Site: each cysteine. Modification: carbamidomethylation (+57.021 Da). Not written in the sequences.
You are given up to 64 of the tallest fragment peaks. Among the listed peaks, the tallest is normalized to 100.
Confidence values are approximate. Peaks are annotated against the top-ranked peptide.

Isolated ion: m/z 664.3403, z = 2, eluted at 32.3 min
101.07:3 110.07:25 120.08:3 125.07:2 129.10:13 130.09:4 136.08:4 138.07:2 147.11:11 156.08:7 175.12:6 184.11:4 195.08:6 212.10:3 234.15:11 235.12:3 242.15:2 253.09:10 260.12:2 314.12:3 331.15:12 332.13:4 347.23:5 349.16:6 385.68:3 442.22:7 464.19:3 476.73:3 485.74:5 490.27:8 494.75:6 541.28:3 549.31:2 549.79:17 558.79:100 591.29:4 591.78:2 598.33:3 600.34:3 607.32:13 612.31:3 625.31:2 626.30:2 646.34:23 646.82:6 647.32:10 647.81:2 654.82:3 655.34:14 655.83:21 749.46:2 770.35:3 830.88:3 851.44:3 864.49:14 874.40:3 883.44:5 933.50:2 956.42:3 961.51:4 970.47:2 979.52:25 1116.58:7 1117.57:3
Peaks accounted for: 147.11 [y1], 234.15 [y2], 347.23 [y3], 749.46 [y6], 864.49 [y7], 979.52 [y8], 490.27 [y8^2], 1116.58 [y9], 558.79 [y9^2], 607.32 [y10^2], 212.10 [b2], 349.16 [b3], 464.19 [b4], 591.29 [b10^2], 129.10 [y1-H2O], 130.09 [y1-NH3], 961.51 [y8-H2O], 549.79 [y9-H2O^2], 195.08 [b2-NH3], 331.15 [b3-H2O], 332.13 [b3-NH3], 184.11 [a2], 655.34 [prec-H2O^2], 655.83 [prec-NH3^2], 235.12 [internal-PH], 253.09 [internal-HN[Deamidated]], 110.07 [H immonium], 120.08 [F immonium]
Interpretation: NPHN[Deamidated]DRFVLSK 99%
Chemical formula: C58H90N18O18; Monoisotopic mass: 1326.6680 Da; Explained intensity: 70%; Cleavages seen: 8 of 10; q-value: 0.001; Protein: Transketolase (Tkt, P40142); Order not fixed by the main ion series: R6-V8

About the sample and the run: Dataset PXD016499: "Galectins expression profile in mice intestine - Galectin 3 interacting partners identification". The sample derives from Mus musculus. Sample details: strain: C57BL/6; material: jejunum enterocytes. Enzyme used for proteolysis: trypsin. Fragmentation by HCD.